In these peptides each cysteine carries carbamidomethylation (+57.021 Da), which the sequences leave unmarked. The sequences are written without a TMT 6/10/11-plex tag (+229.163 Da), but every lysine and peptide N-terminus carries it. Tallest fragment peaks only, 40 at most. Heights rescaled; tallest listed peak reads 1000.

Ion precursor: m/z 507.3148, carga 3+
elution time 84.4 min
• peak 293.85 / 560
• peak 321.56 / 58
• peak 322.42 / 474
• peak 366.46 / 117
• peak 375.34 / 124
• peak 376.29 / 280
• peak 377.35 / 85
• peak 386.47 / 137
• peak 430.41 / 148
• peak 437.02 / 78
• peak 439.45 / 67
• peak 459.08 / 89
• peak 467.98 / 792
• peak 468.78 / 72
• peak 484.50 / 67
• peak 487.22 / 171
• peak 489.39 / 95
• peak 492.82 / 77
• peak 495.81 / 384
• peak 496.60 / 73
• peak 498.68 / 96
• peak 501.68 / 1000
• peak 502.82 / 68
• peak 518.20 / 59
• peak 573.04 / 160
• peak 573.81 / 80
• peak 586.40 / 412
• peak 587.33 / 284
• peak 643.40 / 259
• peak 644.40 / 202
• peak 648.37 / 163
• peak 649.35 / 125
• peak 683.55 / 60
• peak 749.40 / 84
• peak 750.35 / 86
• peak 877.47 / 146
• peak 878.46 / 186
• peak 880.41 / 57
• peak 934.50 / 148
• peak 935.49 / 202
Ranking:
  AYIATQGPLK (high, 99%)
Modifications: only the fixed ones
Error: +3.3 ppm
Protein: Receptor-type tyrosine-protein phosphatase gamma (PTPRG, P23470)
Residues: 920-929
Species: Homo sapiens
Observed mass: 1518.923 Da
Labelled peaks:
501.68	p-H2O^3
467.98	b7^2
293.85	y3^2
322.42	y4^2
586.40	y3
376.29	y1
643.40	y4
648.37	b4
573.04	b9^2
430.41	b6-H2O^2
934.50	b7
877.47	b6
386.47	y5^2
375.34	b5^2
489.39	y2
377.35	y1 M+1
749.40	b5
437.02	y6^2
439.45	b6^2

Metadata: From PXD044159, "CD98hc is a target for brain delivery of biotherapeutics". The sample analysed here came from Homo sapiens. Digestion was done with trypsin. Instrument = Orbitrap Fusion; fragmentation = CID. Low-resolution MS/MS; allow 0.5 m/z on fragment masses.